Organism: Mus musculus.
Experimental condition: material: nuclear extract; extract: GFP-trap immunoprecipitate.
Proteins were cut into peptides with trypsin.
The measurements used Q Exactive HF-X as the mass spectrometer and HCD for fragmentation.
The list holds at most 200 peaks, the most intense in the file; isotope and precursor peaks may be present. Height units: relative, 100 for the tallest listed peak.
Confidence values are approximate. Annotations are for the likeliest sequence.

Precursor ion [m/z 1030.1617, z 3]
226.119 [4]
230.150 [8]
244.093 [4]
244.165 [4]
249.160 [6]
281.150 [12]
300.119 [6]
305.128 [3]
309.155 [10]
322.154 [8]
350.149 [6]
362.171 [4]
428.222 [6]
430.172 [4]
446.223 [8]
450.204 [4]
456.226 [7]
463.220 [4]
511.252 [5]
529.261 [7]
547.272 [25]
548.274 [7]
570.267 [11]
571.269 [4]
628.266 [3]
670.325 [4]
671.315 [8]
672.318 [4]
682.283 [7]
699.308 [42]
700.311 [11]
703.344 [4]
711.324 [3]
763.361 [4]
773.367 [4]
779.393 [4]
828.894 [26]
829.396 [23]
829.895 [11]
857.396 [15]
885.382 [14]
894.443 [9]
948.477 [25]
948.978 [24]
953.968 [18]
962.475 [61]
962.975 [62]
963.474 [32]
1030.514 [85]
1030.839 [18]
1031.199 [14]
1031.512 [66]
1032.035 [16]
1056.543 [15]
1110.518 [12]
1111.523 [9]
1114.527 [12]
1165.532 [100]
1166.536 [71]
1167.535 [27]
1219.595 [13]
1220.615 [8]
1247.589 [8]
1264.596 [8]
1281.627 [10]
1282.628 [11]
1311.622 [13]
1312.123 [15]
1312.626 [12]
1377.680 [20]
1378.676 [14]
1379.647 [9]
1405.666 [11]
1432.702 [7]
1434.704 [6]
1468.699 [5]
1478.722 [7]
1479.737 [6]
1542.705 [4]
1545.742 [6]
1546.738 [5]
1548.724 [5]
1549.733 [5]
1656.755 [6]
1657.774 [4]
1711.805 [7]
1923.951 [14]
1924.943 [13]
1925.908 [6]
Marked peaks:
m/z 281.15: y2 +YV
m/z 857.40: y6
m/z 1165.53: y9 +PPN
m/z 1432.70: y12 +PGL
m/z 446.22: b4
m/z 547.27: b5 +T
m/z 1405.67: b14
m/z 703.34: b14 2+
m/z 828.89: b16 2+ +HN
m/z 1923.95: b19 +PGL
m/z 962.48: b19 2+
m/z 1311.62: b25 2+
m/z 1377.68: y25-NH3 2+
m/z 1478.72: y27-NH3 2+
m/z 300.12: b3-H2O
m/z 529.26: b5-H2O
m/z 763.36: b15-NH3 2+
m/z 953.97: b19-NH3 2+
m/z 230.15: internal TK
m/z 244.09: internal NE
m/z 309.16: internal PPN
m/z 322.15: internal WY-CO
m/z 350.15: internal WY
m/z 430.17: internal NEW
m/z 456.23: internal PPNF
m/z 570.27: internal PPNFN
m/z 699.31: internal PPNFNE
m/z 548.27: b5 isotope
m/z 571.27: internal PPNFN isotope
m/z 700.31: internal PPNFNE isotope
m/z 829.40: b16 2+ isotope
m/z 829.90: b16 2+ 2nd isotope
m/z 962.98: b19 2+ isotope
m/z 963.47: b19 2+ 2nd isotope
m/z 1166.54: y9 isotope
m/z 1167.54: y9 2nd isotope
m/z 1312.12: b25 2+ isotope
m/z 1312.63: b25 2+ 2nd isotope
m/z 1924.94: b19 isotope
Call: DTTKTPSAVQTSTSHNPGLPPNFNEWYV
Estimated confidence: fairly confident, 90%
Elemental formula: C137H202N36O46
Theoretical neutral mass: 3087.4574 Da
Error: +1.9 ppm
Intensity explained: 58%
Backbone bonds with an ion: 8 of 27
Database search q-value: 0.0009
Protein match: Zinc finger protein ZIC 3 (Zic3, Q62521)
Measured neutral mass: 3087.463 Da